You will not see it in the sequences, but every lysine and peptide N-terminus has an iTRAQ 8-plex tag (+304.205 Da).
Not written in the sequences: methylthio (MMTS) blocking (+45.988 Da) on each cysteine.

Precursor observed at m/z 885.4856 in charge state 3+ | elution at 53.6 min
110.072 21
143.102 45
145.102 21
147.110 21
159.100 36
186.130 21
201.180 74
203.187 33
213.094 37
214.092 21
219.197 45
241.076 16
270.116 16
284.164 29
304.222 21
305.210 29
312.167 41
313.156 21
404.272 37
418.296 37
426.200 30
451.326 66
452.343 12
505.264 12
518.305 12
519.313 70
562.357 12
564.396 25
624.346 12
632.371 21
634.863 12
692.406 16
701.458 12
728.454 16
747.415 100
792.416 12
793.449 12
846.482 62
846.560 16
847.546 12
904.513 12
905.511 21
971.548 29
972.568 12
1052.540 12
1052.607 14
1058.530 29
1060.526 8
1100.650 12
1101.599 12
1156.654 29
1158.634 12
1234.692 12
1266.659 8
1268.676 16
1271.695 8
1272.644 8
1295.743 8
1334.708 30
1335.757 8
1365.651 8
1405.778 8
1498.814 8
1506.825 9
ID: VDIDVPDVNVQGPDWHLK
Chance of being right: 90%
Modified residues: only the fixed ones
Molecular formula: C106[13C]14H188N30[15N]2O35
Calculated monoisotopic mass: 2653.4325 Da
Error: +0.9 ppm
Explained intensity: 29%
Bonds covered: 8 of 17
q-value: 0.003
From protein: Neuroblast differentiation-associated protein AHNAK (AHNAK, Q09666)
Species: Homo sapiens
Order not fixed by the main ion series: V1-D2, I3-D4, P6-N9, V10-Q11, G12-W15
Identified fragments:
747.42  b4
519.31  b2
451.33  y1
846.48  b5
426.20  int. PDVN
1156.65  y7
564.40  y2
110.07  H immonium
701.46  y3
1271.70  b9
1498.81  b11

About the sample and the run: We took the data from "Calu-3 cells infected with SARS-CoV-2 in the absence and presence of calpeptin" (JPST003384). Sample organism: Homo sapiens. Conditions of this sample: strain: Calu-3; material: cells. Protease: trypsin. Spectra were acquired on TripleTOF 5600.